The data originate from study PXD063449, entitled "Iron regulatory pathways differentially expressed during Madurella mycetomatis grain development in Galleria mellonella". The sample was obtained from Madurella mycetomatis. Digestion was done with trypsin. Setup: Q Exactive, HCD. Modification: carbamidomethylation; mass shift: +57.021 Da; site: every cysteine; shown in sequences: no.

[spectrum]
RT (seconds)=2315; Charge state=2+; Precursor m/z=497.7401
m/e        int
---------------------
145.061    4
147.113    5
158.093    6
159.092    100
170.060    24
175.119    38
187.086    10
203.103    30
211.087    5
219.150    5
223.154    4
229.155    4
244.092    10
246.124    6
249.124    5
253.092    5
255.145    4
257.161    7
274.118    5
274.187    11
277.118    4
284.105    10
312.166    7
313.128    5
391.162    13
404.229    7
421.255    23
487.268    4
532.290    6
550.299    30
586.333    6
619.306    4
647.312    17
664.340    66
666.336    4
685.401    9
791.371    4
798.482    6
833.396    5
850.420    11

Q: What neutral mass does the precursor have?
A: The expression (m/z − 1.00728) × 2 evaluates to 993.466 Da.

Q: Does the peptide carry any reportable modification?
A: Negative.

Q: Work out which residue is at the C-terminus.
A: That is arginine (R).

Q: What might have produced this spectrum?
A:
1) GSWNEFVR [very high]

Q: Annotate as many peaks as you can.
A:
* 145.061 = b2
* 158.093 = y1-NH3
* 159.092 = imm W
* 175.119 = y1
* 244.092 = internal-NE
* 246.124 = internal-SW-CO
* 249.124 = internal-EF-CO
* 257.161 = y2-NH3
* 274.118 = internal-SW
* 274.187 = y2
* 277.118 = internal-EF
* 313.128 = b3-H2O
* 391.162 = internal-NEF
* 404.229 = y3-NH3
* 421.255 = y3
* 532.290 = y4-H2O
* 550.299 = y4
* 647.312 = y5-NH3
* 664.340 = y5
* 833.396 = y6-NH3
* 850.420 = y6